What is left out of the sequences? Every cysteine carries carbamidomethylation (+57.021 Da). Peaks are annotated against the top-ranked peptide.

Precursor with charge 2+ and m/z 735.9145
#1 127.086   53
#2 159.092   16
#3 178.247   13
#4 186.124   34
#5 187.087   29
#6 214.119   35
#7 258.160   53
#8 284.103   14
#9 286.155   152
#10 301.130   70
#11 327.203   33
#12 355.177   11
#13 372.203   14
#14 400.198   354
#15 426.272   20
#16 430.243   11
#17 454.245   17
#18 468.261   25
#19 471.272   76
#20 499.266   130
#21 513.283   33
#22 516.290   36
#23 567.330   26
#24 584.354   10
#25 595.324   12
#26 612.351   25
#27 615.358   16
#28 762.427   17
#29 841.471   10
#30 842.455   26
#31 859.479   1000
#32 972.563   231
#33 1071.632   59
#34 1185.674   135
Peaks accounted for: y9 = 859.479 | b3 = 400.198 | y10 = 972.563 | b2 = 286.155 | y12 = 1185.674 | b4 = 499.266 | a4 = 471.272 | WN internal = 301.130 | y11 = 1071.632 | a2 = 258.160 | y6 = 516.290 | NV internal = 214.119 | NV-CO internal = 186.124 | NVI internal = 327.203 | WNVI internal = 513.283 | y9-NH3 = 842.455 | b5 = 612.351 | y8 = 762.427 | imm W = 159.092 | y7 = 615.358 | a3 = 372.203 | b5-NH3 = 595.324 | y9++ = 430.243 | a5 = 584.354
Leading candidate: VWNVIPFVGAGVGR
P(correct): 99%
Next best: none
Elemental formula: C70H107N19O16; Monoisotopic mass: 1469.8143 Da; Share of listed intensity explained: 92%; Neutral mass: 1469.814 Da; Residues whose order the peaks leave open: V1-W2, G9-R14

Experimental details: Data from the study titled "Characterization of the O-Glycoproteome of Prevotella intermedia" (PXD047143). Sample: Prevotella intermedia ATCC 25611 = DSM 20706. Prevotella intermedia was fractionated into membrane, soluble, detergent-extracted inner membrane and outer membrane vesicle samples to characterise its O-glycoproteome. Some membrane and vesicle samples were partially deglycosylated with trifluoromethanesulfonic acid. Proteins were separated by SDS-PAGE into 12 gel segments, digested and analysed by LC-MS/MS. Experimental condition: strain: ATCC 25611. Digestion protease: trypsin. Mass spectrometer used: Orbitrap Fusion Lumos.